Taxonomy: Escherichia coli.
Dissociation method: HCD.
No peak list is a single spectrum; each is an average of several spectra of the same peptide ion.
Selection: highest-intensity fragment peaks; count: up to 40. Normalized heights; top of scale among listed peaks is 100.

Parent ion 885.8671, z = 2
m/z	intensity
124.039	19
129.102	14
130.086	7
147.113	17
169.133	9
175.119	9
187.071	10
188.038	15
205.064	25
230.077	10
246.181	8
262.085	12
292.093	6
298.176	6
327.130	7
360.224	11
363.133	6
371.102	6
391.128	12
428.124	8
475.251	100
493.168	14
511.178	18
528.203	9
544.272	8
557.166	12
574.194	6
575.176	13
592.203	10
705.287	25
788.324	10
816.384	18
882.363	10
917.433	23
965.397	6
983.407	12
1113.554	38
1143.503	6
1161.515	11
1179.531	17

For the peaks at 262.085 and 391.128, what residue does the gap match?
Peak-to-peak difference 129.043; matches glutamate (E), residue mass 129.043.

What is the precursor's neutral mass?
1769.720 Da, obtained as 2 × (m/z − 1.00728).

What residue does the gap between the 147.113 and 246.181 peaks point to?
The separation is 99.068, consistent with valine (V) at residue mass 99.068.

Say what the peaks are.
147.113 (y1 +K); 246.181 (y2 +V); 360.224 (y3 +N); 475.251 (y4 +D); 882.363 (y8); 983.407 (y9 +T); 1179.531 (y11 +PV); 205.064 (b2 +GM[+15.9949]); 262.085 (b3 +G); 391.128 (b4 +E); 592.203 (b6 +SN); 788.324 (b8 +PV); 129.102 (y1-18); 130.086 (y1-17); 965.397 (y9-18); 327.130 (b4-64); 528.203 (b6-64); 574.194 (b6-18); 575.176 (b6-17); 363.133 (a4); 187.071 (internal-GE); 230.077 (internal-DN); 298.176 (internal-PVT)

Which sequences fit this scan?
GM[+15.9949]GESNPVTGNTC[+31.9898]DNVK
ID confidence: 0.99
Alternatives: none found

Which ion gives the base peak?
The ion observed at m/z 475.251 is y4. It represents the last 4 residues (DNVK), charge 1+.

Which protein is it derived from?
Outer membrane protein A (ompA, P0A910), residues 299 to 315.

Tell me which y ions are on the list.
y1, y2, y3, y4, y8, y9 and y11.

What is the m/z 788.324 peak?
mz=788.324; ion=b8; description=the first 8 residues (GMGESNPV), charge 1+